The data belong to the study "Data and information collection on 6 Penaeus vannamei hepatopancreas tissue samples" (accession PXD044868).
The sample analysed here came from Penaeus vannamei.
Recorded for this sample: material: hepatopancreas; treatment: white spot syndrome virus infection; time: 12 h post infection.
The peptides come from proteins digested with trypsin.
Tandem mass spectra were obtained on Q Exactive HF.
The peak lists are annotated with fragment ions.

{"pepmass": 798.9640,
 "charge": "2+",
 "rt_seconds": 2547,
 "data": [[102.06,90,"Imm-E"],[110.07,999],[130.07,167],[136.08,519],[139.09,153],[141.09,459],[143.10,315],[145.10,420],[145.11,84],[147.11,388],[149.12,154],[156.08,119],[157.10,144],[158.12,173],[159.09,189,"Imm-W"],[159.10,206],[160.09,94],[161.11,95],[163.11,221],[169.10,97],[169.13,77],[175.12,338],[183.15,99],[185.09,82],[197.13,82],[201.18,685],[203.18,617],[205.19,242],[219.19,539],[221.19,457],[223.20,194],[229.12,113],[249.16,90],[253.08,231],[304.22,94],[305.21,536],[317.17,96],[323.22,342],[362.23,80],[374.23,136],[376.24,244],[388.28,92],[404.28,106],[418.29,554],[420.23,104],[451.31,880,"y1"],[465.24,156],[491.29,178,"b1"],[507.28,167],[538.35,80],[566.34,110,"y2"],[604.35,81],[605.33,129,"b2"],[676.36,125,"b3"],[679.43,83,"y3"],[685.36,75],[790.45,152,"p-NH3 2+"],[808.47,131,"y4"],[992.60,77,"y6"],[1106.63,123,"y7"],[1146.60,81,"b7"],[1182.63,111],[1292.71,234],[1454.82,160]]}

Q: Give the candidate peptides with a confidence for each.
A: [iTRAQ8plex]-WNAIELDK[iTRAQ8plex]
Probability: 99%

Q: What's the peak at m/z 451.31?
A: m/z 451.31 is assigned as y1, that is, the last residue (K), charge 1+.